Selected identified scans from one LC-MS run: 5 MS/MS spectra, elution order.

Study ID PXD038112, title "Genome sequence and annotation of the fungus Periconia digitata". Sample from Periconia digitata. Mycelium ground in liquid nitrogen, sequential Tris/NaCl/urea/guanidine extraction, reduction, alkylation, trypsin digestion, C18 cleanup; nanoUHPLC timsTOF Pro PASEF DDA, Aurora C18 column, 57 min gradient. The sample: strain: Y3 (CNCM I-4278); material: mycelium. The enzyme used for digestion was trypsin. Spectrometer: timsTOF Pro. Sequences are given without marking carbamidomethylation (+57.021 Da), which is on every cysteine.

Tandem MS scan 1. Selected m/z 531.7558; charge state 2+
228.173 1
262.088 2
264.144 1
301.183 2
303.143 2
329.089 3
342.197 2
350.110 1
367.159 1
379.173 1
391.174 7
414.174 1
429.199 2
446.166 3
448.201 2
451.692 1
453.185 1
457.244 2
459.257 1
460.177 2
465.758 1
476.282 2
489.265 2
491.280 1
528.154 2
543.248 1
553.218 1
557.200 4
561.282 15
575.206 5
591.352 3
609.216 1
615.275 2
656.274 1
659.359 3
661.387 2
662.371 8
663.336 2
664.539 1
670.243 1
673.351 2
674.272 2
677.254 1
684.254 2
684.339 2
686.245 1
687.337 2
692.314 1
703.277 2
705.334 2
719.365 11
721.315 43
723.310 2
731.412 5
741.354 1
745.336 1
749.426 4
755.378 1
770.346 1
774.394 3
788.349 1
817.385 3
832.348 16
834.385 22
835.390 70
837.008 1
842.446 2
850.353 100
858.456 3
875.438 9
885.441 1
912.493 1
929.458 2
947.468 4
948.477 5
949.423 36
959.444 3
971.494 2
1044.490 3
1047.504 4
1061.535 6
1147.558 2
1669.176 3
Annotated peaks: 391.174 y3 +DEK, 561.282 y5 +GL, 721.315 y6 +C, 850.353 y7 +E, 949.423 y8 +V, 342.197 b3 +LVE, 832.348 y7-H2O, 446.166 internal-VECG
Candidates:
#1 LVECGLDEK: 0.98
Elemental formula: C44H75N11O17S | Precursor error: -8.7 ppm | Order not fixed by the main ion series: G5-L6, D7-K9

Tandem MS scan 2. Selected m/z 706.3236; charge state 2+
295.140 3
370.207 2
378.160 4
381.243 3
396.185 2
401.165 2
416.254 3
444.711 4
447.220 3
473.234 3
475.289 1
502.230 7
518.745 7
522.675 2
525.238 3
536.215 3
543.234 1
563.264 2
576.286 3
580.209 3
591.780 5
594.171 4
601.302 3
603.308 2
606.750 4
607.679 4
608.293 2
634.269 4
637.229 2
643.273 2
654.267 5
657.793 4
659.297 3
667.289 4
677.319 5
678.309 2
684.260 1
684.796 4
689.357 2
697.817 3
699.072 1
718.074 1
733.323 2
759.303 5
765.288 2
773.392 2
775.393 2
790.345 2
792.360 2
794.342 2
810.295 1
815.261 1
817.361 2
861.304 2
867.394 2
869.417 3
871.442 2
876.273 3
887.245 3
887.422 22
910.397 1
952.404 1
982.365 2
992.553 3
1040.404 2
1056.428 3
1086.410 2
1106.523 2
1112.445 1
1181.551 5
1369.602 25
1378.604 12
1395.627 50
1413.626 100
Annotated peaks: 887.422 y8, 1181.551 y10 +FF, 378.160 b3 +TEF, 525.238 b4 +F, 869.417 y8-H2O, 697.817 prec-NH3²⁺
Candidates:
#1 TEFFPAQSEAER: 0.90
Elemental formula: C62H90N16O22 | Precursor error: -6.3 ppm | Order not fixed by the main ion series: T1-E2, P5-R12

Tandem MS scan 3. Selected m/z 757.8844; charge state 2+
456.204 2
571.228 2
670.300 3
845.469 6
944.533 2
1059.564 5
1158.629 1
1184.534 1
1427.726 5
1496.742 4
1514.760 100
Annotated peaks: 845.469 y9, 944.533 y10 +V, 1059.564 y11 +D, 1158.629 y12 +V, 1427.726 y15 +PGD, 456.204 b5, 571.228 b6 +D, 670.300 b7 +V, 1184.534 b13, 1514.760 prec
Candidates:
#1 SPGDVDVSGAEAVLAK: 0.90
Elemental formula: C64H107N17O25 | Precursor error: -5.4 ppm | Order not fixed by the main ion series: P2-D4, S8-V13, L14-K16

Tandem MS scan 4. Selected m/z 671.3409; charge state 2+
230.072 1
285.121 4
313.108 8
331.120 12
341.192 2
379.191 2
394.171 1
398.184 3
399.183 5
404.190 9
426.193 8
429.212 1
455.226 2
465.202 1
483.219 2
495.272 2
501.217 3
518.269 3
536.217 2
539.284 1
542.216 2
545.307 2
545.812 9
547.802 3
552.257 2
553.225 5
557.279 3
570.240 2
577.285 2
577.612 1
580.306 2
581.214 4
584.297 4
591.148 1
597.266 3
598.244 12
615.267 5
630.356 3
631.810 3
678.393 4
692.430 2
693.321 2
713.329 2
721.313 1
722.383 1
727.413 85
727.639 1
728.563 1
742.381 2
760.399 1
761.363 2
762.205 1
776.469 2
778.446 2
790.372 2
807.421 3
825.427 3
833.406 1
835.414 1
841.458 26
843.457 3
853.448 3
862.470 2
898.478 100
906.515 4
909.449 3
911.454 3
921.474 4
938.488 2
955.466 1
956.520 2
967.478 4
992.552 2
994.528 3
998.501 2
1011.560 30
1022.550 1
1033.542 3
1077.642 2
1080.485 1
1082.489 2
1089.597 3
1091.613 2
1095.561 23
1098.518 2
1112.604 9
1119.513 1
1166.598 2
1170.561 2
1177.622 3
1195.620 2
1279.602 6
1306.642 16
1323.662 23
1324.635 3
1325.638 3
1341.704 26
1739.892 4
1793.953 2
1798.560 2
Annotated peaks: 404.190 y3 +CPK, 630.356 y5 +LL, 727.413 y6 +P, 841.458 y7 +N, 898.478 y8 +G, 1011.560 y9 +L, 1112.604 y10 +T, 230.072 b2 +DN, 331.120 b3 +T, 615.267 b6 +LGN, 938.488 b9 +PLL, 1098.518 b10 +C, 994.528 y9-NH3, 1095.561 y10-NH3, 547.802 y10-H2O²⁺, 313.108 b3-H2O, 426.193 b4-H2O, 483.219 b5-H2O, 597.266 b6-H2O, 598.244 b6-NH3, 921.474 b9-NH3
Candidates:
#1 DNTLGNPLLCPK: 0.99
Elemental formula: C57H96N16O19S | Precursor error: -6.4 ppm | Order not fixed by the main ion series: D1-N2, P11-K12

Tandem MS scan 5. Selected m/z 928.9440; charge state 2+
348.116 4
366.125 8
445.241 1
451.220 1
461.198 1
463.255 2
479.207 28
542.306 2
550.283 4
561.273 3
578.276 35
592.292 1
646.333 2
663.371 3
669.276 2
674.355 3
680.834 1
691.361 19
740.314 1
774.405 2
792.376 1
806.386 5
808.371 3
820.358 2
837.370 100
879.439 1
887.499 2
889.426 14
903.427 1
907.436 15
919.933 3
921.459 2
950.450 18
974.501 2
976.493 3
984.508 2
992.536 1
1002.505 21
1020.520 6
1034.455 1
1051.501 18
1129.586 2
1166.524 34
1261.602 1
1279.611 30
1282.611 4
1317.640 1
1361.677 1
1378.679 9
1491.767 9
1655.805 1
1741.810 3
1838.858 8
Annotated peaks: 669.276 y5, 740.314 y6 +A, 837.370 y7 +P, 950.450 y8 +L, 1051.501 y9 +T, 1166.524 y10 +D, 1279.611 y11 +L, 1378.679 y12 +V, 1491.767 y13 +L, 366.125 b3 +DSY, 479.207 b4 +L, 578.276 b5 +V, 691.361 b6 +L, 806.386 b7 +D, 907.436 b8 +T, 1020.520 b9 +L, 1317.640 b12 +PAE, 1034.455 y9-NH3, 1261.602 y11-H2O, 680.834 y12-H2O²⁺, 348.116 b3-H2O, 461.198 b4-H2O, 889.426 b8-H2O, 1002.505 b9-H2O, 550.283 a5, 663.371 a6, 879.439 a8, 919.933 prec-H2O²⁺, 463.255 internal-SYLV
Candidates:
#1 DSYLVLDTLPAEYDSR: 0.99
Elemental formula: C82H125N19O30 | Precursor error: -5.7 ppm | Order not fixed by the main ion series: D1-Y3, Y13-R16